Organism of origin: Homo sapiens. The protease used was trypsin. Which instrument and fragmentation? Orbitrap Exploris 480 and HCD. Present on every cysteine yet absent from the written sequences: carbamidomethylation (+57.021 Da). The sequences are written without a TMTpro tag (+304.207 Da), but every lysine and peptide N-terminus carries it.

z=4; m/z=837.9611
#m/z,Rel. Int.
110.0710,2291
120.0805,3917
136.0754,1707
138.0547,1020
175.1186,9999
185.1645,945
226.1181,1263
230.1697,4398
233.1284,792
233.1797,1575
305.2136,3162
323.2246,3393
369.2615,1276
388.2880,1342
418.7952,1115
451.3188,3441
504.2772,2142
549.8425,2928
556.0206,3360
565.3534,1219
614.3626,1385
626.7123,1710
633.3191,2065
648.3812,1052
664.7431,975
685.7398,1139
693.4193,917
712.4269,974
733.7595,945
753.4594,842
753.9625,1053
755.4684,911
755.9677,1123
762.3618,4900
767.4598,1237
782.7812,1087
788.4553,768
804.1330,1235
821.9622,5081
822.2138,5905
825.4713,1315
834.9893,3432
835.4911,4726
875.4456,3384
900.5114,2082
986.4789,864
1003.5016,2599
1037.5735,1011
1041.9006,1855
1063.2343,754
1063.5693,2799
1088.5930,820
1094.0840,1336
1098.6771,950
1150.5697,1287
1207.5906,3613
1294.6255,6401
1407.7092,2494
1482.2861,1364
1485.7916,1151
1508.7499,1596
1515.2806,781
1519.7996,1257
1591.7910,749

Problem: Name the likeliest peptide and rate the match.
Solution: KVFDKYM[Oxidation]TISGFQIEETIDR (prob. 99%)

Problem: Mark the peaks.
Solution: imm. F = 120.0805, imm. Y = 136.0754, y1+ = 175.1186, cleaved tag = 305.2136, b1++ = 369.2615, b2++ = 418.7952, y4+ = 504.2772, b4++ = 549.8425, b6+++ = 565.3534, b7+++ = 614.3626, y5+ = 633.3191, b9+++ = 685.7398, b11+++ = 733.7595, y6+ = 762.3618, b12+++ = 782.7812, precursor-CH4SO++++ = 821.9622, precursor-CH4SO++++ M+1 = 822.2138, b13+++ = 825.4713, y7+ = 875.4456, y8-NH3+ = 986.4789, y8+ = 1003.5016, b4+ = 1098.6771, y9+ = 1150.5697, y10+ = 1207.5906, y11+ = 1294.6255, y12+ = 1407.7092, y13+ = 1508.7499, y14-CH4SO+ = 1591.7910

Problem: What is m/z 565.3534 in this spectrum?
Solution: That peak, m/z 565.3534, is b6+++: the first 6 residues (KVFDKY), charge 3+.